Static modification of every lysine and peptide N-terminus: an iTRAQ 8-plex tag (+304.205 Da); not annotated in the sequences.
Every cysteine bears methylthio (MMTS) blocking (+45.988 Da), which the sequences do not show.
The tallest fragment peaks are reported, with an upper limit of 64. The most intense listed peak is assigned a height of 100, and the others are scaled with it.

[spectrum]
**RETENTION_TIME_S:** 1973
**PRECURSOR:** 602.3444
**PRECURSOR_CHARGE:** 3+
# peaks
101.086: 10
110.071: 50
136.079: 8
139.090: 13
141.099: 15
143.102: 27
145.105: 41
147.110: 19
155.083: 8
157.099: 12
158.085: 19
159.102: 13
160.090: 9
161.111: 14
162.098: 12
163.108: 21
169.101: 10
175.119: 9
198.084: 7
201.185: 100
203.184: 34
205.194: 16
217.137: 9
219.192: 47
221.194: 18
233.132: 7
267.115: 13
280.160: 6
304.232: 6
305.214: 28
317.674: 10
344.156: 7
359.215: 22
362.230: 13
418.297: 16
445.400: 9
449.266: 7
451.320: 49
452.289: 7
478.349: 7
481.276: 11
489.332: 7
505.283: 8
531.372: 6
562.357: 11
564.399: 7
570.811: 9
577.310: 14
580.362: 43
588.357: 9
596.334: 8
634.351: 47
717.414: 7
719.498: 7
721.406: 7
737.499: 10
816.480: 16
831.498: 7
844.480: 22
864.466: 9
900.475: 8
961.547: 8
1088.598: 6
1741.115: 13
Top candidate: GSQGPLPFHEK - 99%
Explained intensity: 32% | Cleavages seen: 7 of 10 | Protein: Mitochondrial dicarboxylate carrier (SLC25A10, Q9UBX3) | Protein positions: 92-102 | Protein's organism: Homo sapiens | Precursor neutral mass: 1804.011 Da
Peak assignments: Imm-H (110.071), tag ion (305.214), y3^2 (359.215), b1 (362.230), b2 (449.266), y1 (451.320), y5^2 (481.276), y2-18 (562.357), y2 (580.362), precursor-18^3 (596.334), b4 (634.351), y3 (717.414), b6 (844.480), y5 (961.547), b8 (1088.598)

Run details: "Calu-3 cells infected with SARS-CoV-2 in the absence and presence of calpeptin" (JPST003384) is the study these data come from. The analysed material came from Homo sapiens. The protein sample was treated with trypsin for digestion. The data come from TripleTOF 5600.